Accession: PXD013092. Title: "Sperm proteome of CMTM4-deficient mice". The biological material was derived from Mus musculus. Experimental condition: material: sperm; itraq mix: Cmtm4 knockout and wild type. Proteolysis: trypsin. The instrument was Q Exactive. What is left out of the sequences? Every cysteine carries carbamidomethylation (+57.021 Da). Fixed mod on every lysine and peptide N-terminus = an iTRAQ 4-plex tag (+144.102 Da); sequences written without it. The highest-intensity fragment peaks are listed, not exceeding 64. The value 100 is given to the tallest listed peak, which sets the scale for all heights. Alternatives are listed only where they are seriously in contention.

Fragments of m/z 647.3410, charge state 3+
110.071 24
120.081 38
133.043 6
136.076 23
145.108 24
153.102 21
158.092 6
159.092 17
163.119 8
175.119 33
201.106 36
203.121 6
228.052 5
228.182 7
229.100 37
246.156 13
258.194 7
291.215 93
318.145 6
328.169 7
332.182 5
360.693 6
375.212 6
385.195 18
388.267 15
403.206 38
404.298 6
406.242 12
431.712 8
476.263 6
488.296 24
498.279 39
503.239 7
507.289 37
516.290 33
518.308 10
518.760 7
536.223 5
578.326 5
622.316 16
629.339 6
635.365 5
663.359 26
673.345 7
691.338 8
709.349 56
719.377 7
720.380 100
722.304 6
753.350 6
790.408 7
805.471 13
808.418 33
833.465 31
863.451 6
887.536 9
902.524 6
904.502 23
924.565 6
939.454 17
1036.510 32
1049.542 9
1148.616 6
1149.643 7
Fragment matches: 291.22 = y1 +K; 406.24 = y2 +D; 507.29 = y3 +T; 622.32 = y4 +D; 709.35 = y5 +S; 808.42 = y6 +V; 939.45 = y7 +M; 1036.51 = y8 +P; 518.76 = y8(2+); 403.21 = b3 +GNS; 516.29 = b4 +I; 663.36 = b5 +F; 720.38 = b6 +G; 833.47 = b7 +L; 904.50 = b8 +A; 691.34 = y5-18; 790.41 = y6-18; 385.20 = b3-18; 498.28 = b4-18; 375.21 = a3; 488.30 = a4; 635.37 = a5; 805.47 = a7; 201.11 = int(PM-28); 229.10 = int(PM); 328.17 = int(PMV); 120.08 = imm(F); 145.11 = cleaved tag
Best hit: GNSIFGLAPMVSDTDK (firm)
Mods: only the fixed ones; Chemical formula: C79[13C]6H138N20[15N]2O27S; Theoretical neutral mass: 1938.9964 Da; Share of listed intensity explained: 71%; Backbone bonds with an ion: 13 of 15; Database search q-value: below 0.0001; Neutral mass: 1939.001 Da